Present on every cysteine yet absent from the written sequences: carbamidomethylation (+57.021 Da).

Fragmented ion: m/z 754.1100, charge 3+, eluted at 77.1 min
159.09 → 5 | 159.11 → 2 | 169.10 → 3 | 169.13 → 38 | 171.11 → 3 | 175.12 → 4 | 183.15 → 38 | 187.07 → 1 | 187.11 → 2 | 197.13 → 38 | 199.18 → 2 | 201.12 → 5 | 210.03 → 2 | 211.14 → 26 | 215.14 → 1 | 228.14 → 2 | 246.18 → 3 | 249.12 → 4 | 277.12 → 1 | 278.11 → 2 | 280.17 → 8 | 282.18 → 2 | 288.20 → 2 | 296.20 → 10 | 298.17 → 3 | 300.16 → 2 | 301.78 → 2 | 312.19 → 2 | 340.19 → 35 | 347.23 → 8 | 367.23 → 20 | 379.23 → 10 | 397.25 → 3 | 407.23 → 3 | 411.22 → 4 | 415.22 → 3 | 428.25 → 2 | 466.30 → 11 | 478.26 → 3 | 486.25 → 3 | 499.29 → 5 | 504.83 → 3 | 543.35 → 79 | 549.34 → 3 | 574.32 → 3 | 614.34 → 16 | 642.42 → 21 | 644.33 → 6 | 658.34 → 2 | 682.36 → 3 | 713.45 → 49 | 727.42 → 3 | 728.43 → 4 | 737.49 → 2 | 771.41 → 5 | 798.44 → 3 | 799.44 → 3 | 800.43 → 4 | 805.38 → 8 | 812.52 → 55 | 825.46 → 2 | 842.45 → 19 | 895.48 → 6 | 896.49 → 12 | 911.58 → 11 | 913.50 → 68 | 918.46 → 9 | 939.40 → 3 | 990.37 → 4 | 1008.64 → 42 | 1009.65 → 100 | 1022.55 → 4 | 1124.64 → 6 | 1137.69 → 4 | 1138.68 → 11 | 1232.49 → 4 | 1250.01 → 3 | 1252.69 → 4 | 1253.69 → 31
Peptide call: ADIKTELAAPIEPVVAVPVTVK - 99%
Calculated monoisotopic mass: 2259.3090 Da
Error: -0.4 ppm
Intensity explained: 69%
Bonds covered: 16 of 21
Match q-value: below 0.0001
Protein match: Reticulon-like protein (SMACR_00989, A0A8S8ZN34)
Residues: 331-352
Protein's organism: Sordaria macrospora
Measured neutral mass: 2259.308 Da
Ions assigned: 169.10 internal AP, 169.13 internal PV-CO, 171.11 internal VA, 183.15 internal PI-CO, 187.07 b2, 197.13 internal PV, 201.12 internal VT, 211.14 internal PI, 215.14 y4-NH3 2+, 246.18 y2, 280.17 internal PVT-H2O, 282.18 internal API, 296.20 internal PVV, 298.17 internal PVT, 300.16 b3, 340.19 internal PIE, 347.23 y3, 367.23 internal PVVA, 397.25 internal VPVT, 411.22 b4-NH3, 415.22 internal TELA, 428.25 b4, 466.30 internal PVVAV, 504.83 y10 2+, 543.35 y5, 642.42 y6, 658.34 b6, 713.45 y7, 771.41 b7, 812.52 y8, 842.45 b8, 895.48 b9-H2O, 896.49 b9-NH3, 911.58 y9, 913.50 b9, 1008.64 y10, 1137.69 y11, 1252.69 b12

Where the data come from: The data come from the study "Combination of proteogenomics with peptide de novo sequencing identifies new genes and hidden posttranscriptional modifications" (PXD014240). Material from Sordaria macrospora was analysed. Experimental condition: strain: R19027 (wild type); genotype: wild type; genome: PRJNA391581; material: mycelium; time: 7 days; medium: BMM liquid medium; method: trypsin digestion, pH 8. Enzymatic digestion was performed using trypsin.